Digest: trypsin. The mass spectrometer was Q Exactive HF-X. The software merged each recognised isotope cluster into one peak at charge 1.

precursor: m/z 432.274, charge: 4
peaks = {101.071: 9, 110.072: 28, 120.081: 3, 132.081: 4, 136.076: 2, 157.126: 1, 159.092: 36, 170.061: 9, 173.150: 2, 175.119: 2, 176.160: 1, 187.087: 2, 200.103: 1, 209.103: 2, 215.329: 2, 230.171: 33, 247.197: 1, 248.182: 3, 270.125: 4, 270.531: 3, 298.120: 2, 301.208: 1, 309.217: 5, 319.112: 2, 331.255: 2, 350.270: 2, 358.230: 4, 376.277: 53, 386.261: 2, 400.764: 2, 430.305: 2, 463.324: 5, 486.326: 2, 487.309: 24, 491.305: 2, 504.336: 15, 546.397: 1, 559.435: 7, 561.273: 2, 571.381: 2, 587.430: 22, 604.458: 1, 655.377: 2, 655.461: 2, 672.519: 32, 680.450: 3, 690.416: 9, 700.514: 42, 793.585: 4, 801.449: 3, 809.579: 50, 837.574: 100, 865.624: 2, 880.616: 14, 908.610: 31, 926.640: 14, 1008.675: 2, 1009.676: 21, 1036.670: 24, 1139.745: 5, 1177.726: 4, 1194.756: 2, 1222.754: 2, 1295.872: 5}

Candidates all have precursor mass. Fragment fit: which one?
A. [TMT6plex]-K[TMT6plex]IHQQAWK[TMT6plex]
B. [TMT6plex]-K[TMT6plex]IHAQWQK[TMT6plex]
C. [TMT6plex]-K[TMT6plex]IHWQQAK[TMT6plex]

B - [TMT6plex]-K[TMT6plex]IHAQWQK[TMT6plex]. A count of matched b and y ions gives 4 for A, 9 for B and 4 for C.

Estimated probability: 0.99
Peak annotations: 101.071 immonium Q, 110.072 immonium H, 159.092 immonium W, 200.103 int. AQ, 209.103 int. HA, 230.171 cleaved tag, 376.277 y1, 486.326 y2-18, 487.309 y2-17, 504.336 y2, 559.435 a1, 587.430 b1, 672.519 a2, 690.416 y3, 700.514 b2, 801.449 y4-17, 809.579 a3, 837.574 b3, 880.616 a4, 908.610 b4, 1008.675 a5, 1036.670 b5, 1194.756 a6, 1222.754 b6